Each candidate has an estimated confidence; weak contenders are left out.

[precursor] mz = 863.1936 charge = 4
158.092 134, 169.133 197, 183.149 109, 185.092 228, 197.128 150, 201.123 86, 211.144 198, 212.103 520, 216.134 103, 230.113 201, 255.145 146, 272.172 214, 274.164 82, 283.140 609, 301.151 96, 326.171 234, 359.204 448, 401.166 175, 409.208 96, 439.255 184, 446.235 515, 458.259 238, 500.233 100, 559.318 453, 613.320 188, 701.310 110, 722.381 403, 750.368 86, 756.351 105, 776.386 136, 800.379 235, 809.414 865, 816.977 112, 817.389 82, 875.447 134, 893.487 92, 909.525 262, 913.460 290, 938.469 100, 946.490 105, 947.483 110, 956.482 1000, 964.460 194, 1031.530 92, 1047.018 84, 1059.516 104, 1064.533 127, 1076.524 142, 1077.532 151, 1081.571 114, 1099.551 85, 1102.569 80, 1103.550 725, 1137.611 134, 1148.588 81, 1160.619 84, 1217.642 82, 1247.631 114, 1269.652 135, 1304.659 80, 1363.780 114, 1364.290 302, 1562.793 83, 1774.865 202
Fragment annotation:
  272.172 y2 +PR
  359.204 y3 +S
  446.235 y4 +S
  559.318 y5 +L
  722.381 y6 +Y
  809.414 y7 +S
  956.482 y8 +F
  1103.550 y9 +F
  1562.793 y14
  1774.865 y16 +PD
  1102.569 y20++
  230.113 b2 +[Carbamidomethyl]-AT
  301.151 b3 +A
  701.310 b7
  800.379 b8 +V
  913.460 b9 +L
  1076.524 b10 +Y
  1247.631 b24++
  158.092 y1-NH3
  255.145 y2-NH3
  938.469 y8-H2O
  212.103 b2-H2O
  283.140 b3-H2O
  185.092 int SP
  201.123 int LS
  216.134 int SK
  401.166 int PTSD
  500.233 int PTSDV
  613.320 int PTSDVL
  1077.532 b10 isotope
Sequences that fit:
#1 [Carbamidomethyl]-ATAPTSDVLYVALTSKPDGTSTLFFSYLSSPR (prob. 70%)
Observed mass: 3448.745 Da

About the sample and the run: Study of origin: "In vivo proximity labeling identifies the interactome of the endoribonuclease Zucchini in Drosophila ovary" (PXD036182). In terms of species, the sample is from Drosophila melanogaster. Conditions of this sample: material: ovary; extract: streptavidin-enriched biotinylated peptides. Proteins were proteolysed with trypsin. Data were collected with HCD fragmentation on Orbitrap Eclipse.